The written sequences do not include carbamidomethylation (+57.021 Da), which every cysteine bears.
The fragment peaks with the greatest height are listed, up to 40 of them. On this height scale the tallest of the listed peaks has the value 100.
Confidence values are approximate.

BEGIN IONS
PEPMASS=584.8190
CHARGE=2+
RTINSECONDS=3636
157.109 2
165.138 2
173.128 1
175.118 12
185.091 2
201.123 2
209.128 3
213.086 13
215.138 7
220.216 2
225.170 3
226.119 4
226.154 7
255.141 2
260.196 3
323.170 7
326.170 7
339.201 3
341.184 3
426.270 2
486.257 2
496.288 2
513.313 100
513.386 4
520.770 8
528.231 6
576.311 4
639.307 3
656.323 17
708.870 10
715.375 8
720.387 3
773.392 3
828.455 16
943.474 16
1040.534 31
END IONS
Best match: KPDLSDPQLR (99%)
Modified residues: none; Molecular formula: C50H85N15O17; Theoretical neutral mass: 1167.6248 Da; Precursor error: -1.1 ppm; Bonds covered: 6 of 9; Neutral mass: 1167.623 Da
Ion assignments:
175.118  y1
513.313  y4
715.375  y6
828.455  y7
943.474  y8
1040.534  y9
520.770  y9++
226.154  b2
341.184  b3
656.323  b6
157.109  y1-H2O
496.288  y4-NH3
209.128  b2-NH3
323.170  b3-H2O
173.128  internal LS-CO
185.091  internal PD-CO
201.123  internal LS
213.086  internal PD
226.119  internal PQ
326.170  internal PDL
339.201  internal PQL
528.231  internal PDLSD

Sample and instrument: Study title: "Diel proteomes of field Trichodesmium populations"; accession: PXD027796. Conditions of this sample: organism: Trichodesmium; material: colonies of mixed morphology; setting: open ocean surface, subtropical Atlantic; extract: SDS protein extract, tryptic digest. The proteins had been digested by trypsin. Instrument for these spectra: Q Exactive HF.